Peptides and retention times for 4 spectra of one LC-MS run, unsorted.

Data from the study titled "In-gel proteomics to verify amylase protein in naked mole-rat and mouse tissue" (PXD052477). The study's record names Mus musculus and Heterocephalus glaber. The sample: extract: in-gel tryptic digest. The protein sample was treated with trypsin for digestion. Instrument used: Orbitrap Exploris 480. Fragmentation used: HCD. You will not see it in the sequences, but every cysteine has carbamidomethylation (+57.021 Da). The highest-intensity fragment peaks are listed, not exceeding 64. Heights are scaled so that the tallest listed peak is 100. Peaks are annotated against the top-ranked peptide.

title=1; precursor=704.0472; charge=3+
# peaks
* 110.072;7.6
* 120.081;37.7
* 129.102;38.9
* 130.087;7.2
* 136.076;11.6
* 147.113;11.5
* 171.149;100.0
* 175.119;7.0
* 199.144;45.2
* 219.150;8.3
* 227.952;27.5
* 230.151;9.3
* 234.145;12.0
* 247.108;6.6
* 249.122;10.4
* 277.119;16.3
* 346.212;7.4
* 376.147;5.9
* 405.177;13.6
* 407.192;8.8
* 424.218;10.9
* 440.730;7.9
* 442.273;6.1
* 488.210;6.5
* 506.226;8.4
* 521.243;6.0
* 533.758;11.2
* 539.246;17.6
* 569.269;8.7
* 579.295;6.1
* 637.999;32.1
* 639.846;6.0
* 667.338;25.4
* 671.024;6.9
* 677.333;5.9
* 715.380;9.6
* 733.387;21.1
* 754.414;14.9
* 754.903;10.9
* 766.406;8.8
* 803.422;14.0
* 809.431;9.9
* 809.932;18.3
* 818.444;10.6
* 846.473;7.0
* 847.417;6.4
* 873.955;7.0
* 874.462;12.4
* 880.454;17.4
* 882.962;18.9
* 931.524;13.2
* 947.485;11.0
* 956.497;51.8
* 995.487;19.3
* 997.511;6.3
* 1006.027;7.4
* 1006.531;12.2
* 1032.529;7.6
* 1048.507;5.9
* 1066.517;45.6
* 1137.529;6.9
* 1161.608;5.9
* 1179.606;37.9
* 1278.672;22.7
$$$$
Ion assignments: 147.113 (y(1) +K) | 234.145 (y(2) +S) | 424.218 (y(3) +W[+3.9949]) | 539.246 (y(4) +D) | 667.338 (y(5) +K) | 766.406 (y(6) +V) | 880.454 (y(7) +N) | 440.730 (y(7)^2) | 995.487 (y(8) +D) | 1066.517 (y(9) +A) | 533.758 (y(9)^2) | 1179.606 (y(10) +I) | 1278.672 (y(11) +V) | 639.846 (y(11)^2) | 754.414 (y(13)^2 +TK) | 818.444 (y(14)^2 +Q) | 882.962 (y(15)^2 +E) | 956.497 (y(16)^2 +F) | 637.999 (y(16)^3) | 1006.027 (y(17)^2 +V) | 671.024 (y(17)^3) | 199.144 (b(2) +VV) | 346.212 (b(3) +F) | 931.524 (b(8)) | 129.102 (y(1)-H2O) | 130.087 (y(1)-NH3) | 407.192 (y(3)-NH3) | 521.243 (y(4)-H2O) | 1048.507 (y(9)-H2O) | 1161.608 (y(10)-H2O) | 809.431 (y(14)-H2O^2) | 809.932 (y(14)-NH3^2) | 873.955 (y(15)-H2O^2) | 874.462 (y(15)-NH3^2) | 947.485 (y(16)-H2O^2) | 997.511 (y(17)-NH3^2) | 171.149 (a(2)) | 230.151 (int. TK) | 249.122 (int. FE-CO) | 277.119 (int. FE) | 405.177 (int. FEQ) | 506.226 (int. FEQT) | 120.081 (imm(F)) | 1006.531 (y(17)^2 13C)
Best match: VVFEQTKVIADNVKDW[+3.9949]SK (probable, 90%)
Recorded at 40.9 min

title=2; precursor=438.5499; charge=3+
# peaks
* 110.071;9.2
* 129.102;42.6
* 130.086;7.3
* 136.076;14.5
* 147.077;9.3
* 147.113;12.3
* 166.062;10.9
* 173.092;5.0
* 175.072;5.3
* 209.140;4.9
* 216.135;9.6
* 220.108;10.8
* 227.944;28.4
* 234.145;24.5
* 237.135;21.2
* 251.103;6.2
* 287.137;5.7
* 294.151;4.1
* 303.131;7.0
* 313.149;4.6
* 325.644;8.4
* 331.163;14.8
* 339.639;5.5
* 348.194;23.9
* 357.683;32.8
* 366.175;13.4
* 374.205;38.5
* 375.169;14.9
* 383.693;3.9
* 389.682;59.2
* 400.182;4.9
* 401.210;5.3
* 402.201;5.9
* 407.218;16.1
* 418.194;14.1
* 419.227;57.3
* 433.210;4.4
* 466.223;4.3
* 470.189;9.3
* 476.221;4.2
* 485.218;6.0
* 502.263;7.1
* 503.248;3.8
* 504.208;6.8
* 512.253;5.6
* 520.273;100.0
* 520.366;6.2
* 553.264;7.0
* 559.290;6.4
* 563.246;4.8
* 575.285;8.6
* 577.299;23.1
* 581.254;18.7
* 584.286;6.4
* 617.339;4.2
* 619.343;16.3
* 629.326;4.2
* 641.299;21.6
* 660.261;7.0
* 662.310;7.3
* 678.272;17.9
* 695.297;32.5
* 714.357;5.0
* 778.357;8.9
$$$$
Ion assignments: 147.113 (y(1) +K) | 234.145 (y(2) +S) | 348.194 (y(3) +N) | 419.227 (y(4) +A) | 520.273 (y(5) +T) | 619.343 (y(6) +V) | 175.072 (b(2) +SS) | 418.194 (b(4) +KD) | 581.254 (b(5) +Y) | 695.297 (b(6) +N) | 129.102 (y(1)-H2O) | 130.086 (y(1)-NH3) | 216.135 (y(2)-H2O) | 331.163 (y(3)-NH3) | 401.210 (y(4)-H2O) | 402.201 (y(4)-NH3) | 502.263 (y(5)-H2O) | 503.248 (y(5)-NH3) | 400.182 (b(4)-H2O) | 563.246 (b(5)-H2O) | 678.272 (b(6)-NH3) | 339.639 (b(6)-NH3^2) | 147.077 (a(2)) | 553.264 (a(5)) | 173.092 (int. TA) | 287.137 (int. TAN) | 136.076 (imm(Y))
Best match: SSKDYNVTANSK (confident, 99%)
Recorded at 11.5 min

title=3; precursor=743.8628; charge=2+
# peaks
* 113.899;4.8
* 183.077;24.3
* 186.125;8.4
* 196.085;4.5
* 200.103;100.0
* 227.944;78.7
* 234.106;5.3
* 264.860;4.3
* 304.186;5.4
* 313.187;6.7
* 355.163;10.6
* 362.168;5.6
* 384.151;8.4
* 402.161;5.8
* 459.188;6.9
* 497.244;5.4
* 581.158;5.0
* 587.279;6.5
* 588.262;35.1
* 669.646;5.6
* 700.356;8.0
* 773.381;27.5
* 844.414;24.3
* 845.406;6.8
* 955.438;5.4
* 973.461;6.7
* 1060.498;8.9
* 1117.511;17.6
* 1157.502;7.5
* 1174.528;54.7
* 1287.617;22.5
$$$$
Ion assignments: 234.106 (y(3) +SGA) | 362.168 (y(4) +Q) | 588.262 (y(6) +PE) | 773.381 (y(8) +GK) | 844.414 (y(9) +A) | 973.461 (y(10) +E) | 1060.498 (y(11) +S) | 1117.511 (y(12) +G) | 1174.528 (y(13) +G) | 1287.617 (y(14) +I) | 200.103 (b(2) +AQ) | 313.187 (b(3) +I) | 955.438 (y(10)-H2O) | 1157.502 (y(13)-NH3) | 183.077 (b(2)-NH3) | 186.125 (int. GK) | 355.163 (int. PEQ) | 402.161 (int. EQSG)
Best match: AQIGGSEAGKPEQSGA (confident, 99%)
Recorded at 15.9 min

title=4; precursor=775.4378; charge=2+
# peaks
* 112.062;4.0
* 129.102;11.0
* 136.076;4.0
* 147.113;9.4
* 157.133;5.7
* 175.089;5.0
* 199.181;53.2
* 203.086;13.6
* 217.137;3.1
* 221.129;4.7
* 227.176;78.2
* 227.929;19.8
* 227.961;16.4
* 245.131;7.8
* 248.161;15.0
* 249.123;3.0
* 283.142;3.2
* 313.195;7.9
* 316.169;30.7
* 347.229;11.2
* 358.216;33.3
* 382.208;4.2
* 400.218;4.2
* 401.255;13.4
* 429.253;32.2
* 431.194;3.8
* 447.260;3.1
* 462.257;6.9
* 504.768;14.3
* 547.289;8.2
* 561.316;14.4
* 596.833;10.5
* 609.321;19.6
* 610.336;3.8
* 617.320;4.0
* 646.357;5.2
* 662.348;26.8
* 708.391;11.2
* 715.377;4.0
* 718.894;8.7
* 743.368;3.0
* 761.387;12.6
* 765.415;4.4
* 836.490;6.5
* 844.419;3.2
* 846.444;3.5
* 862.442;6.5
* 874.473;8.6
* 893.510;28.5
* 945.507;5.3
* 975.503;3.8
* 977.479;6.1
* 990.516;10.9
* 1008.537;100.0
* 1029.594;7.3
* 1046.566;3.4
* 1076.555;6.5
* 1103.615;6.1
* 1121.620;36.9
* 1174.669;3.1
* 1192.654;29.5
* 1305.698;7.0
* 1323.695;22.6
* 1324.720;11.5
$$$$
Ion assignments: 147.113 (y(1) +K) | 248.161 (y(2) +T) | 347.229 (y(3) +V) | 462.257 (y(4) +D) | 609.321 (y(5) +F) | 708.391 (y(6) +V) | 836.490 (y(7) +K) | 893.510 (y(8) +G) | 447.260 (y(8)^2) | 1008.537 (y(9) +N[+0.9840]) | 504.768 (y(9)^2) | 1121.620 (y(10) +I) | 561.316 (y(10)^2) | 1192.654 (y(11) +A) | 596.833 (y(11)^2) | 1323.695 (y(12) +M) | 662.348 (y(12)^2) | 718.894 (y(13)^2 +L) | 227.176 (b(2) +IL) | 358.216 (b(3) +M) | 429.253 (b(4) +A) | 129.102 (y(1)-H2O) | 990.516 (y(9)-H2O) | 1103.615 (y(10)-H2O) | 1305.698 (y(12)-H2O) | 199.181 (a(2)) | 175.089 (int. MA-CO) | 203.086 (int. MA) | 217.137 (int. LM-CO) | 245.131 (int. LM) | 316.169 (int. LMA) | 400.218 (int. N[+0.9840]GKV) | 431.194 (int. MAIN[+0.9840])
Best match: ILMAIN[+0.9840]GKVFDVTK (confident, 99%)
Recorded at 44.6 min